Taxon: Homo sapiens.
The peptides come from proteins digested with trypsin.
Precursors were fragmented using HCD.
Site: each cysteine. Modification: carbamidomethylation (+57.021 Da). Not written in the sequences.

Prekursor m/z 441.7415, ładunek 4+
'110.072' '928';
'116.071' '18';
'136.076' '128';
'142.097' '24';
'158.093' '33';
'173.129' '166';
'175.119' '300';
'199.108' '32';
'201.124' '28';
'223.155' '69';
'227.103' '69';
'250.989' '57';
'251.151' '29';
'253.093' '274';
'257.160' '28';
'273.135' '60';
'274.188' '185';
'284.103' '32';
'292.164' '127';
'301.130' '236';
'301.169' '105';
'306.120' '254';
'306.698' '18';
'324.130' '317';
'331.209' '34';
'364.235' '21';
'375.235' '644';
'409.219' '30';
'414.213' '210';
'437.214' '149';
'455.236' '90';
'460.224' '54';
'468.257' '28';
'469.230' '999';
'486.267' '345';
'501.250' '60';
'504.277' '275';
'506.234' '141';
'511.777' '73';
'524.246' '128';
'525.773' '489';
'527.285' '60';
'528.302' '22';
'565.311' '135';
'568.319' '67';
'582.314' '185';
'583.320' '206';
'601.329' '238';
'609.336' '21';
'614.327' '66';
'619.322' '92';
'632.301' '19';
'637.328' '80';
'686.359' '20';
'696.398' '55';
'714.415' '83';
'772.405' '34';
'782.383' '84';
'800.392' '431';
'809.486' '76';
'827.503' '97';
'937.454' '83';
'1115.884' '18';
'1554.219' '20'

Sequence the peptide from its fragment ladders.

Precursor (4+) at m/z 441.7415: neutral mass 1762.937 Da.

y series, reading in from the C-terminus, initial value water plus a proton (19.018):
y1 175.119: +156.101 = R
y2 274.188: +99.069 = V
y3 375.235: +101.047 = T
y4 504.277: +129.042 = E
y5 601.329: +97.052 = P
y6 714.415: +113.086 = L/I
y7 827.503: +113.088 = L/I
MH+ - last y ion: 936.44 = a stretch that the mass alone does not identify

The b ions, taken from the N-terminus, build up from a proton (1.007):
b2 253.093: +252.086 = possibly D + H
b3 324.130: +71.037 = A
b4 437.214: +113.084 = L/I
b5 524.246: +87.032 = S
b6 637.328: +113.082 = L/I
b7 800.392: +163.064 = Y
b8 937.454: +137.062 = H

The steps fix {252.086}ALSLYHLLPETVR, where a mass stands for residues that they leave open. Leu and Ile weigh the same, so both are written L.

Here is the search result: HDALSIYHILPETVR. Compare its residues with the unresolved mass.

HD accounts for the 252.086 gap (calc. 252.086).
The whole peptide comes to 1762.937 Da, against 1762.937 measured.

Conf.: 0.99
Peak identities: 469.230 (b8++) | 110.072 (immonium H) | 375.235 (y3) | 525.773 (b9++) | 800.392 (b7) | 486.267 (y4-H2O) | 324.130 (b3) | 175.119 (y1) | 504.277 (y4) | 253.093 (b2) | 306.120 (b3-H2O) | 601.329 (y5) | 301.130 (internal-YH) | 414.213 (internal-IYH) | 583.320 (y5-H2O) | 582.314 (b10++) | 274.188 (y2) | 173.129 (internal-LS-CO) | 437.214 (b4) | 506.234 (b5-H2O) | 136.076 (immonium Y) | 524.246 (b5) | 292.164 (y5-H2O++) | 301.169 (y5++) | 827.503 (y7) | 619.322 (b6-H2O) | 782.383 (b7-H2O) | 714.415 (y6) | 937.454 (b8) | 637.328 (b6) | 809.486 (y7-H2O) | 227.103 (internal-PE) | 223.155 (internal-HI-CO) | 273.135 (internal-YH-CO) | 696.398 (y6-H2O) | 460.224 (b8-H2O++) | 158.093 (y1-NH3) | 199.108 (internal-PE-CO) | 409.219 (a4) | 251.151 (internal-HI) | 201.124 (internal-LS) | 257.160 (y2-NH3) | 364.235 (internal-HIL) | 609.336 (a6) | 686.359 (b12-H2O++)